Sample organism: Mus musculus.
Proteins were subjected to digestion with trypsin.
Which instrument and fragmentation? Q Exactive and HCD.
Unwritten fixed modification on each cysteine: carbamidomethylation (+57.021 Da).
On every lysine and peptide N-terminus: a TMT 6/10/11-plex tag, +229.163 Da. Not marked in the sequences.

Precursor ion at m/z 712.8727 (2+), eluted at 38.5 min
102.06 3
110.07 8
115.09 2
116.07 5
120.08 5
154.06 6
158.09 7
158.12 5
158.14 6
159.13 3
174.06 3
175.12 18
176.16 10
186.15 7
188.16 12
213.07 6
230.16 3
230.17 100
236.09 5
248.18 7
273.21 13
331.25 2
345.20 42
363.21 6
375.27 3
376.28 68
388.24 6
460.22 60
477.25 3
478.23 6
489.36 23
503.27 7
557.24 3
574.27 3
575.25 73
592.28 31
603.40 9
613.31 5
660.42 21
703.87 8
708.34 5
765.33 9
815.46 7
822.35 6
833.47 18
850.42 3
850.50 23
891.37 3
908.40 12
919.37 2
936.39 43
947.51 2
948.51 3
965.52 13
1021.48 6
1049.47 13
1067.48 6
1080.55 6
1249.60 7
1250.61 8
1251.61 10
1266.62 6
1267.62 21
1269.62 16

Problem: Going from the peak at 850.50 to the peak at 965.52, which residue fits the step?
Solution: Spacing 115.02 -> aspartate (D), residue mass 115.03.

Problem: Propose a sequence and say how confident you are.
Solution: DDDW[Trp->Kynurenin]GNIK
How sure: 0.90
Next best: none

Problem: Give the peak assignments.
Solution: tag ion = 230.17 | b1 = 345.20 | y1 = 376.28 | b2 = 460.22 | y2 = 489.36 | b3-H2O = 557.24 | b3 = 575.25 | y3 = 603.40 | y4 = 660.42 | precursor-H2O²⁺ = 703.87 | b4 = 765.33 | b5 = 822.35 | y5-NH3 = 833.47 | y5 = 850.50 | a6 = 908.40 | b6-NH3 = 919.37 | b6 = 936.39 | y6-H2O = 947.51 | y6-H2O iso1 = 948.51 | y6 = 965.52 | a7 = 1021.48 | b7 = 1049.47 | y7 = 1080.55

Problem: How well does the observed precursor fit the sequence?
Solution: The calculated m/z is 712.8747, so the error is -2.8 ppm.